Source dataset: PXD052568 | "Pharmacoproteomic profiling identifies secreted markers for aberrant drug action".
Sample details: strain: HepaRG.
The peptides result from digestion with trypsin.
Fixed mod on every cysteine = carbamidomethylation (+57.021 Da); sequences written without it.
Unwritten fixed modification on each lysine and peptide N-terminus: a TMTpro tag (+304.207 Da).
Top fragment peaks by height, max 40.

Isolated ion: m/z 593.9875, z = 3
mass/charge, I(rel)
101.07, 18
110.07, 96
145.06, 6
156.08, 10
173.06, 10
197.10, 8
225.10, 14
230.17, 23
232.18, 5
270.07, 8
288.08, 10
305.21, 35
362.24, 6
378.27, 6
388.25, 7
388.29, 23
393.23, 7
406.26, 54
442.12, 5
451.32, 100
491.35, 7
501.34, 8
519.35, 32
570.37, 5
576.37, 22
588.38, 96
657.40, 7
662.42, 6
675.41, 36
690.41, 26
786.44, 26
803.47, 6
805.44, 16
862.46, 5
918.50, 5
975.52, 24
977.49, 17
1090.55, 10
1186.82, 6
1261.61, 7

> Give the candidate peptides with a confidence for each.
1. TIGNN(+0.98)GDQSHK (firm, 99%)

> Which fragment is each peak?
101.07 imm. Q, 110.07 imm. H, 145.06 internal N(+0.98)G-CO, 173.06 internal N(+0.98)G, 197.10 internal SH-CO, 225.10 internal SH, 288.08 internal N(+0.98)GD, 305.21 whole tag, 378.27 a1, 393.23 y4-H2O++, 406.26 b1, 451.32 y1, 491.35 a2, 501.34 b2-H2O, 519.35 b2, 570.37 y2-H2O, 576.37 b3, 588.38 y2, 657.40 y3-H2O, 662.42 a4, 675.41 y3, 690.41 b4, 786.44 y4-NH3, 803.47 y4, 805.44 b5, 862.46 b6, 918.50 y5, 975.52 y6, 977.49 b7, 1090.55 y7, 1261.61 y9

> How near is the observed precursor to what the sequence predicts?
With a calculated m/z of 593.9876, the error comes to -0.1 ppm.